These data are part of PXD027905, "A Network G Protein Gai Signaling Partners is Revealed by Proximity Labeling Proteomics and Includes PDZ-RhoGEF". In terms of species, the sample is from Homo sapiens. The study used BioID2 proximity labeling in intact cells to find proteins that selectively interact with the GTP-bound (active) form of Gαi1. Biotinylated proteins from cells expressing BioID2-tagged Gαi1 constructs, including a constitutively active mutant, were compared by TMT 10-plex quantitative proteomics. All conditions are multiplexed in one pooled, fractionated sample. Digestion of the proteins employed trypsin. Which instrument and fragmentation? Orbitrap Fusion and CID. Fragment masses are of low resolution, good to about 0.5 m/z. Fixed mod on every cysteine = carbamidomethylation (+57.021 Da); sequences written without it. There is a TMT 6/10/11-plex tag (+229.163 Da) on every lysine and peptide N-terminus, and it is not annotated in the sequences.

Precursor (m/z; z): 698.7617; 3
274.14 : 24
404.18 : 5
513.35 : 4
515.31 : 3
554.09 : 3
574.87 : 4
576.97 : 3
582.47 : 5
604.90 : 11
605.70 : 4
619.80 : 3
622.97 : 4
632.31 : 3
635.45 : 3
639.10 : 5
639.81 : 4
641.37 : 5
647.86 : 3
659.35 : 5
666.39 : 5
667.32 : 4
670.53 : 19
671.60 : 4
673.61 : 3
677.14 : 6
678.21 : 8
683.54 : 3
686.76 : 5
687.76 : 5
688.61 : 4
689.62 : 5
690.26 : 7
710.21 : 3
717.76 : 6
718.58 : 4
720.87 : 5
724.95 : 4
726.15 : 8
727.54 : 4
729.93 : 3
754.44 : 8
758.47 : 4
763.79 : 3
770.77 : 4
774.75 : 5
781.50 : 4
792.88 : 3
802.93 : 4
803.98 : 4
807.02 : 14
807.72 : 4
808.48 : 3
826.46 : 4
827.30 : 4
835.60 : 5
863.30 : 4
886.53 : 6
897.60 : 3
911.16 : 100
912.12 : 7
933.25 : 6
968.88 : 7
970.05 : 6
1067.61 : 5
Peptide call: ALVQLPKPLSEADVR
ID confidence: 98%
Alternatives: -
Chemical formula: C89[13C]8H166N22[15N]2O26; Calculated mass: 2093.2614 Da; Precursor mass error: +0.9 ppm; Intensity explained: 43%; Bond coverage: 6 of 14; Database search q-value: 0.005; Organism: Homo sapiens
Identified fragments:
274.14,y2
513.35,b3
604.90,b7 2+
641.37,b4
670.53,y10 2+
727.54,y11 2+
754.44,b5
886.53,y8
897.60,y14 2+
911.16,b13 2+